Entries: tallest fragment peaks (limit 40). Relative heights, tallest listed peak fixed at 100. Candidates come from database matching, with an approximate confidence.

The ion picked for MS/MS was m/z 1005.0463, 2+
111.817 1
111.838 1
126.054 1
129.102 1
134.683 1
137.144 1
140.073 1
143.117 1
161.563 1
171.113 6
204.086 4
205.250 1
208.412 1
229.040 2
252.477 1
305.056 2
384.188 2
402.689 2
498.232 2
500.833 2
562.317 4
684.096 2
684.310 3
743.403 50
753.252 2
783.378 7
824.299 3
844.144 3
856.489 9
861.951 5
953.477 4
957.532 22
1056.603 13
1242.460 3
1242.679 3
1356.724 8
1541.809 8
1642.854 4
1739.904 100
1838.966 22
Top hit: VAVPTGQNWVTIPREQLT (very high)
Modified residues: none; Calculated mass: 2008.0742 Da; Error: +1.9 ppm; Source protein: Interleukin-27 receptor subunit alpha (IL27RA, A5D7S4); Protein positions: 79-96; Observed mass: 2008.078 Da
Fragment ions:
- a2, 143.117
- b2, 171.113
- PTGQ internal, 384.188
- PTGQN internal, 498.232
- PTGQNW internal, 684.310
- y6, 743.403
- y7, 856.489
- y15-NH3++, 861.951
- b9, 953.477
- y8, 957.532
- y9, 1056.603
- y10, 1242.679
- y11, 1356.724
- y13, 1541.809
- y14, 1642.854
- y15, 1739.904
- y16, 1838.966

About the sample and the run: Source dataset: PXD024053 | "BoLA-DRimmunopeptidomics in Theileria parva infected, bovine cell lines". The sample was taken from Bos taurus. Note that the peptides were measured with no protease digestion.